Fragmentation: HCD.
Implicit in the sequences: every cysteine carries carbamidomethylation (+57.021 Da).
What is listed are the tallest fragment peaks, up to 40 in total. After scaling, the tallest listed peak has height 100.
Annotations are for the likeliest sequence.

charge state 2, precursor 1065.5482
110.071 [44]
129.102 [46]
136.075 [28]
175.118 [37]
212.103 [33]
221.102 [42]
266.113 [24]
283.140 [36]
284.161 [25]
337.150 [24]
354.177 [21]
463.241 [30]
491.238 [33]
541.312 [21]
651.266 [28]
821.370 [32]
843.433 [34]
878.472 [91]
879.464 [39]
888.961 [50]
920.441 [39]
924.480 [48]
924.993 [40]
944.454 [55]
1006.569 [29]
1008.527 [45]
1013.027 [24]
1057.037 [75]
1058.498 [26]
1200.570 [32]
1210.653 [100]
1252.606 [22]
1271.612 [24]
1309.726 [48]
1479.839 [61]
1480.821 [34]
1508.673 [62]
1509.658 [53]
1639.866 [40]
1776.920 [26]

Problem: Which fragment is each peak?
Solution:
ion	m/z
y11	1210.653
y8	878.472
prec-NH3++	1057.037
y14	1479.839
y16++	888.961
y12	1309.726
y17++	924.480
y19++	1008.527
imm H	110.071
y15	1639.866
b9	920.441
y1	175.118
b3	283.140
b5	491.238
b2	212.103
b8	821.370
a5	463.241
y9	1006.569
imm Y	136.075
b6	651.266
y16	1776.920
b3-NH3	266.113
b4-NH3	337.150
b4	354.177

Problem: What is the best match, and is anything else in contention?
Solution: NPAAHCGLVGFKPSYGLVSR
Estimated probability: 99%
Competing matches: -

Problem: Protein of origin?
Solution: Glutamyl-tRNA(Gln) amidotransferase subunit A, mitochondrial (QRSL1, Q9H0R6), residues 198 to 217.

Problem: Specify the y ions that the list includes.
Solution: y1, y8, y9, y11, y12, y14, y15, y16, y17 and y19.

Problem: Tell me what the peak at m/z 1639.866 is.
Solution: m/z 1639.866 is identified as y15, representing the last 15 residues (CGLVGFKPSYGLVSR), charge 1+.